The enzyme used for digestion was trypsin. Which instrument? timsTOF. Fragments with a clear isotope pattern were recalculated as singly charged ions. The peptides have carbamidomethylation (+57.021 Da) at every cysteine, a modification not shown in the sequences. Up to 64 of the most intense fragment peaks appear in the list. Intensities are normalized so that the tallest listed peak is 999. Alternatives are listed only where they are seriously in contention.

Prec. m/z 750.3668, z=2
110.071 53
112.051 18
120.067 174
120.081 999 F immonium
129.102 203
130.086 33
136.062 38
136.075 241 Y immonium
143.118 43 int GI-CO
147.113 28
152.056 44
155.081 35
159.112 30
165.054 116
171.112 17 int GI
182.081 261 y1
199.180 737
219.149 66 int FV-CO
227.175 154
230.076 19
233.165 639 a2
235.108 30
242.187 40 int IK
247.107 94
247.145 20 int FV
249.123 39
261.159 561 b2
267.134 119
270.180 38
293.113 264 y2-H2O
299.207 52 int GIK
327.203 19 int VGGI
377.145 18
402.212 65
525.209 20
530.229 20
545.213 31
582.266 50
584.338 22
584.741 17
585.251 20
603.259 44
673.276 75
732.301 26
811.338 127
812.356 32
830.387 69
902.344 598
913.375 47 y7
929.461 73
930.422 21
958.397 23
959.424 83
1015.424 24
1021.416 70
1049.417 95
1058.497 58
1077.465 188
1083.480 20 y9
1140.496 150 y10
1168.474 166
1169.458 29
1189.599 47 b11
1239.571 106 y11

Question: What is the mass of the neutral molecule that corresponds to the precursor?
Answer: M = (m/z − 1.00728) × 2 = 1498.719 Da.

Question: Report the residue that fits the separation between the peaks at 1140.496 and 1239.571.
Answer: With a residue mass of 99.068, valine (V) matches the gap of 99.075.

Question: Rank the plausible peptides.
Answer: IFVGGIKEDTEEY
Estimated probability: 0.99

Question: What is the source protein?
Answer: Heterogeneous nuclear ribonucleoprotein A3 (Hnrnpa3, Q8BG05), residues 128 to 140 (shared; other genes: 1).

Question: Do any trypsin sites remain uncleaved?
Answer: 1, namely after K7.

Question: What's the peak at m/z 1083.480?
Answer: The signal at m/z 1083.480 is annotated y9: the last 9 residues (GIKEDTEEY), charge 1+.

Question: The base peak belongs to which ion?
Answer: The ion F immonium gives the peak at m/z 120.081; it corresponds to the immonium ion of phenylalanine.